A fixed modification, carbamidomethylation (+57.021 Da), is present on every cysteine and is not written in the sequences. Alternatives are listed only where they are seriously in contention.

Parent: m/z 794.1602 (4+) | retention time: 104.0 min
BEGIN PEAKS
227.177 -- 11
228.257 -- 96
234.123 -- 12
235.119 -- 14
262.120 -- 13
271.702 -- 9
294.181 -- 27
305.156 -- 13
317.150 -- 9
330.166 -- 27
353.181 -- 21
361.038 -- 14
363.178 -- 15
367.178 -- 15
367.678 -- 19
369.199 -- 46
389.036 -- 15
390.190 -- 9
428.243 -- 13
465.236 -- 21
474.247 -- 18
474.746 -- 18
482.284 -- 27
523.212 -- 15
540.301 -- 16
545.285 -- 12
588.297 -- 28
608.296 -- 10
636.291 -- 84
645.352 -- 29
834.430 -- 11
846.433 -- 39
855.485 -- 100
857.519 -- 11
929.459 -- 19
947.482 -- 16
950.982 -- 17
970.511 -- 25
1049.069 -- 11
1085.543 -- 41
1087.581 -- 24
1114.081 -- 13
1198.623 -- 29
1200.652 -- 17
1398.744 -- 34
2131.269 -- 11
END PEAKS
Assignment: PHQCLPITLDVGTNTQSLLDDPLYIGHR (prob. 0.99)
Mods: only the fixed ones; Molecular formula: C139H221N39O44S; Observed mass: 3172.612 Da
Fragment annotation:
- 227.177: int LL
- 235.119: b2
- 330.166: int TLD
- 363.178: b3
- 367.178: b6++
- 369.199: y3
- 428.243: y7++
- 465.236: b8-H2O++
- 474.247: b8++
- 474.746: b8++ iso1
- 482.284: y4
- 523.212: b4
- 540.301: int PITLD
- 588.297: b10++
- 608.296: a5
- 636.291: b5
- 645.352: y5
- 846.433: b7
- 855.485: y7
- 929.459: b8-H2O
- 947.482: b8
- 970.511: y8
- 1085.543: y9
- 1114.081: y20++
- 1198.623: y10
- 1398.744: y12

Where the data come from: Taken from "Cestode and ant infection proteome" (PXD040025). The analysed material came from Temnothorax nylanderi. The enzyme used for digestion was trypsin. MS2 spectra: HCD, acquired on Q Exactive HF.